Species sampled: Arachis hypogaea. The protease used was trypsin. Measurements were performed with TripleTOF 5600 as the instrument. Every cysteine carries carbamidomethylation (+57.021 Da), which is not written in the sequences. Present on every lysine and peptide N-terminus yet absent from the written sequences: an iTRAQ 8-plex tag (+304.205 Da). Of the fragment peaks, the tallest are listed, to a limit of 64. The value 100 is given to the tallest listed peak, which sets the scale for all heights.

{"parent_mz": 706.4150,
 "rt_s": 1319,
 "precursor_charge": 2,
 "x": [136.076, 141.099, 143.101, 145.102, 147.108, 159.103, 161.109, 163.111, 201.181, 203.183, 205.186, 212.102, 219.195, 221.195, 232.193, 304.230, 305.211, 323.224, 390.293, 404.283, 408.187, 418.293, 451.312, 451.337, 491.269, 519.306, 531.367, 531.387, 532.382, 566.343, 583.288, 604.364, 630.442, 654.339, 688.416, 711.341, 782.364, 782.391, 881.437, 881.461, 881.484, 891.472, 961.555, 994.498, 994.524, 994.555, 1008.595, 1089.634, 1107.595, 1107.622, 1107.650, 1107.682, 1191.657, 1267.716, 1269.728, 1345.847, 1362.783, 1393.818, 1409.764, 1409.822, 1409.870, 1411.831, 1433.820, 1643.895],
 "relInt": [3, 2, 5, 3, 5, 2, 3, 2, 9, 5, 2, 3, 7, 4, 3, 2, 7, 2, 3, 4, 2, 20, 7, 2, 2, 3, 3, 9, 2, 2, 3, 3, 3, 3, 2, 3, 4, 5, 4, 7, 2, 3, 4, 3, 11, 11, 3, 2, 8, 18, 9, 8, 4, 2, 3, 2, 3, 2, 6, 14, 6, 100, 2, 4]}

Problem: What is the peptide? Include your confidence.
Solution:
1. LIVAGASAYSR [99%]

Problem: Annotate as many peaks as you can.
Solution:
imm Y 136.076
cleaved tag 305.211
y3-NH3 408.187
b1 418.293
b2 531.387
y5 583.288
b3 630.442
y7 711.341
y8 782.391
y9 881.437
y10 994.524

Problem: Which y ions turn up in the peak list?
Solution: y5, y7, y8, y9 and y10.